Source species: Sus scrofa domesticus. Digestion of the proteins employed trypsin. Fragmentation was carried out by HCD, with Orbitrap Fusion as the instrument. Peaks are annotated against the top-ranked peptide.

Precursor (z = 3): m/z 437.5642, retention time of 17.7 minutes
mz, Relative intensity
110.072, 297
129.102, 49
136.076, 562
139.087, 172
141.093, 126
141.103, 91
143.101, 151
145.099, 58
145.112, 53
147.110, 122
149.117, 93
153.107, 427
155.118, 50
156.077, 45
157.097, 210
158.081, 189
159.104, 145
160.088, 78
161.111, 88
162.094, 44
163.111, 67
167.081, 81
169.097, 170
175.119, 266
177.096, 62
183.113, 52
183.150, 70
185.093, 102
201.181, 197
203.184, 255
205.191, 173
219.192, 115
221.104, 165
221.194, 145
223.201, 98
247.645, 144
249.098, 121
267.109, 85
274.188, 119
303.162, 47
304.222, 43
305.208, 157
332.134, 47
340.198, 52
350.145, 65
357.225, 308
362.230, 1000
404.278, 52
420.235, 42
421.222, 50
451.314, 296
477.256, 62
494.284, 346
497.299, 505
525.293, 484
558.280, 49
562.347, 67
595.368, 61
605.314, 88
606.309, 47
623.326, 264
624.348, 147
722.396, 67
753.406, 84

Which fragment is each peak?
- y1 +R, 175.119
- y2 +V, 274.188
- y3 +M(+15.99), 421.222
- y4 +H, 558.280
- b1 +(+304.21)-G, 362.230
- b2 +Y, 525.293
- b4 +VE, 753.406
- y3-CH4SO, 357.225
- y4-CH4SO, 494.284
- y5-CH4SO, 623.326
- y6-CH4SO, 722.396
- a2, 497.299
- imm H, 110.072
- imm Y, 136.076

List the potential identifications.
#1 (+304.21)-GYVEHM(+15.99)VR (confident)